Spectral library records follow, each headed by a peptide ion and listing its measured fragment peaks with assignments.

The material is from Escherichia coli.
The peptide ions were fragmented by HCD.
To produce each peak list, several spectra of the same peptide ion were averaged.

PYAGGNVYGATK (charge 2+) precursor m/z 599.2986
110.070(3)
120.079(10)
129.100(8) "y1-18"
130.085(3) "y1-17"
132.075(7)
136.074(23) "Imm-Y"
141.101(3)
147.111(9) "y1"
155.116(4)
169.132(4)
175.117(6)
178.317(13)
183.111(4)
183.147(13)
197.126(5)
200.137(26)
207.111(5) "internal-YA-28"
211.142(5)
226.080(5)
228.132(9)
233.126(100) "a2"
233.153(4)
235.107(3) "internal-YA"
243.106(9)
248.158(8) "y2"
261.120(37) "b2"
268.162(6)
319.194(4) "y3"
328.160(3) "internal-GGNV"
332.156(11) "b3"
348.177(5)
353.253(4)
376.215(17) "y4"
393.699(9)
451.263(3)
517.237(5)
539.276(21) "y5"
559.266(3)
565.304(6)
574.263(3)
592.295(3)
638.339(5) "y6"
659.299(4)
662.367(4)
673.286(3)
678.381(9)
690.318(4)
695.350(31)
752.378(4) "y7"
786.390(4)
791.366(4)
807.427(13)
809.414(8)
818.451(11)
866.426(36) "y9"
909.480(7)
919.447(5) "y10-18"
937.463(75) "y10"
954.492(22)
988.555(16)
1003.523(4)
1072.539(5)
1083.522(3)
1100.523(34) "y11"
Confidence: 0.99